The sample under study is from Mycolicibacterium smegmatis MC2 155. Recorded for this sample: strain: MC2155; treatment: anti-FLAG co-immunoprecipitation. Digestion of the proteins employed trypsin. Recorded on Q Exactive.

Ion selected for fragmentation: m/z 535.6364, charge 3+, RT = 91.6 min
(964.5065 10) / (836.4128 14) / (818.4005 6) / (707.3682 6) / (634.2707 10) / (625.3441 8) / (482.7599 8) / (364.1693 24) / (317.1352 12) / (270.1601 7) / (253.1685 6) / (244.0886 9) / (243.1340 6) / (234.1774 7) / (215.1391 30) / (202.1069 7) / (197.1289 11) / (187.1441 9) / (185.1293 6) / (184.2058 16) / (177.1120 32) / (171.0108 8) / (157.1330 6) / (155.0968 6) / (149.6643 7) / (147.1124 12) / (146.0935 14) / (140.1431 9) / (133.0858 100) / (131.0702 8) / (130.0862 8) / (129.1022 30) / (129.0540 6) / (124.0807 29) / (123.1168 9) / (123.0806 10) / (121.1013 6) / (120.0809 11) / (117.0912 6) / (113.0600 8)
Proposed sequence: ELLATLKEQGEFVK, confident
Calculated mass: 1603.8821 Da | Error: +3.3 ppm | Cleavages seen: 7 of 13 | Species: Mycolicibacterium smegmatis | Order not shown by the fragments: E1-L2, A4-L6, Q9-E11, F12-V13
Annotation:
(964.5065 10) "y8" / (836.4128 14) "y7" / (818.4005 6) "y7-H2O" / (707.3682 6) "y6" / (634.2707 10) "none" / (625.3441 8) "y11²⁺" / (482.7599 8) "y8²⁺" / (364.1693 24) "none" / (317.1352 12) "none" / (270.1601 7) "none" / (253.1685 6) "none" / (244.0886 9) "none" / (243.1340 6) "b2" / (234.1774 7) "none" / (215.1391 30) "a2" / (202.1069 7) "none" / (197.1289 11) "y3²⁺" / (187.1441 9) "none" / (185.1293 6) "none" / (184.2058 16) "none" / (177.1120 32) "none" / (171.0108 8) "none" / (157.1330 6) "none" / (155.0968 6) "none" / (149.6643 7) "none" / (147.1124 12) "y1" / (146.0935 14) "none" / (140.1431 9) "none" / (133.0858 100) "none" / (131.0702 8) "none" / (130.0862 8) "y1-NH3" / (129.1022 30) "y1-H2O" / (129.0540 6) "none" / (124.0807 29) "none" / (123.1168 9) "none" / (123.0806 10) "none" / (121.1013 6) "none" / (120.0809 11) "imm. F" / (117.0912 6) "none" / (113.0600 8) "none"